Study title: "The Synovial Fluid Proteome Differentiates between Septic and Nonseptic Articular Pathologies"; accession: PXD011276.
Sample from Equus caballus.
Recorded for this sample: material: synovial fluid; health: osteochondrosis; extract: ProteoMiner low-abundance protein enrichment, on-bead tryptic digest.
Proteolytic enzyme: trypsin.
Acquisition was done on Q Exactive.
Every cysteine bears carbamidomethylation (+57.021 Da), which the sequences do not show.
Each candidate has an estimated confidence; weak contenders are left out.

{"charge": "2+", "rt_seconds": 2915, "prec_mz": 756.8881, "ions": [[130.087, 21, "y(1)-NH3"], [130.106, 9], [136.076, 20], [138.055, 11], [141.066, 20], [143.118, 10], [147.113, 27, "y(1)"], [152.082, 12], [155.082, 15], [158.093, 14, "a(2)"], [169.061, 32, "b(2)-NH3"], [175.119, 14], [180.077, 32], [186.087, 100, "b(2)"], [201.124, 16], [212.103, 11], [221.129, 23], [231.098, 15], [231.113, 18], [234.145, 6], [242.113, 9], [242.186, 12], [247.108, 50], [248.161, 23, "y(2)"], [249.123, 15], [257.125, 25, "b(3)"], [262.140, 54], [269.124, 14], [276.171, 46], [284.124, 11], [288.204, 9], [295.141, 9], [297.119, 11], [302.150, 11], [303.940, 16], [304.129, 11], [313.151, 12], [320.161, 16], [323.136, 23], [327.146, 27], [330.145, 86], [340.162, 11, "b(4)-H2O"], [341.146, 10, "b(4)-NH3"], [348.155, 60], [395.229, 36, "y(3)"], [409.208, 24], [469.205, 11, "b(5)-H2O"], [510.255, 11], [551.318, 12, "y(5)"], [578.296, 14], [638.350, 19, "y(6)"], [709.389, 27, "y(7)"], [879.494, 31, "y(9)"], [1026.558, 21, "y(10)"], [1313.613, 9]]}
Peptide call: ANATEFGLASGVFTK
Confidence: 99%
PTMs: none; Formula: C68H105N17O22; Calculated monoisotopic mass: 1511.7620 Da; Mass error: -0.2 ppm; Backbone bonds with an ion: 10 of 14; Protein match: 10-formyltetrahydrofolate dehydrogenase (ALDH1L1, H9H007); Species: Equus caballus